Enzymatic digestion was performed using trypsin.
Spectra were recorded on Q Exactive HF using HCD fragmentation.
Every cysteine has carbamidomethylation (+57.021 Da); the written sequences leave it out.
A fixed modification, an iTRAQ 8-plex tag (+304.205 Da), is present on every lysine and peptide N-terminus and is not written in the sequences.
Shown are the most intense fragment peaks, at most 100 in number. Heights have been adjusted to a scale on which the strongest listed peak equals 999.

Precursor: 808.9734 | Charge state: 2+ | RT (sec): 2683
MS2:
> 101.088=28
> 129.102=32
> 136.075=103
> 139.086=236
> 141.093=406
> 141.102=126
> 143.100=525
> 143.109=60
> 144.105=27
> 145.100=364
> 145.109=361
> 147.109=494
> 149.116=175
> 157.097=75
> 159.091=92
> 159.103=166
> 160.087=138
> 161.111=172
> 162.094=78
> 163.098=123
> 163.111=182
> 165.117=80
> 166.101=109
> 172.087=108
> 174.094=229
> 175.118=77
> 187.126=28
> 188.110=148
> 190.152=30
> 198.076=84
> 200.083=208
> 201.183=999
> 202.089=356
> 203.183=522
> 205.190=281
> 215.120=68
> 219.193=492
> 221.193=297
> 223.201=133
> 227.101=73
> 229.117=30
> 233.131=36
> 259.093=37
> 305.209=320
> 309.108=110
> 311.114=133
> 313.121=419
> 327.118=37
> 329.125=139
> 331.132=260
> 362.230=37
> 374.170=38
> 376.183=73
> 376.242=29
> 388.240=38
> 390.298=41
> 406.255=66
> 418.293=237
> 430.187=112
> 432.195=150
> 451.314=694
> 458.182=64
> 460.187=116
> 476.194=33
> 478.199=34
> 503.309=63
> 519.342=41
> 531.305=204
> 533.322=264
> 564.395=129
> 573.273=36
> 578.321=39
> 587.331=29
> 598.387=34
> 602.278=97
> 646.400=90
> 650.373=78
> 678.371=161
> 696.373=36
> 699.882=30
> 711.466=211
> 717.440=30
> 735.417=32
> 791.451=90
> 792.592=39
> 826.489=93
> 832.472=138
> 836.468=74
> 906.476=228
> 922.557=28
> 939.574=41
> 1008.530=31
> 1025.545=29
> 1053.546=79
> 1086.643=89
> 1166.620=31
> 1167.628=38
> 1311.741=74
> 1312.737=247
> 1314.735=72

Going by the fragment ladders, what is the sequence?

The precursor at m/z 808.9734 with charge 2+ has a neutral mass of 1615.932 Da.

y ladder, starting at 19.018 for water plus a proton, read from the C-terminus:
y1 451.314: +432.296 = K(+304.21)
y2 564.395: +113.081 = L/I
y3 711.466: +147.071 = F
y4 826.489: +115.023 = D
y5 939.574: +113.085 = L/I
y6 1086.643: +147.069 = F
MH+ minus the last y ion: 530.30 = a gap consistent with E + P, after taking off the terminal +304.21

b series, N-terminal residue first, counted from a proton (1.007):
b2 531.305: +530.298 = a gap consistent with E + P, after taking off the terminal +304.21
b3 678.371: +147.066 = F
b4 791.451: +113.080 = L/I
b5 906.476: +115.025 = D
b6 1053.546: +147.070 = F
b7 1166.620: +113.074 = L/I
MH+ minus water minus the last b ion: 432.31 = K(+304.21)

So far the sequence reads <530.298>FLDFLK, with masses in place of the unread parts. Read L as L or I.

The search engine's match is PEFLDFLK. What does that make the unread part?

530.298: [iTRAQ8plex]-PE, 530.301 by calculation
Calculated mass 1615.944 Da; observed 1615.932 Da.

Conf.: very strong, 99%
Assignments:
- y1+, 451.314
- cleaved tag, 305.209
- b5+, 906.476
- y3+, 711.466
- b2+, 531.305
- b3+, 678.371
- y2+, 564.395
- y4+, 826.489
- b4+, 791.451
- y6+, 1086.643
- b6+, 1053.546
- a3+, 650.373
- a2+, 503.309
- y5+, 939.574
- b7+ isotope, 1167.628
- b7+, 1166.620
- a6+, 1025.545
- y5-NH3+, 922.557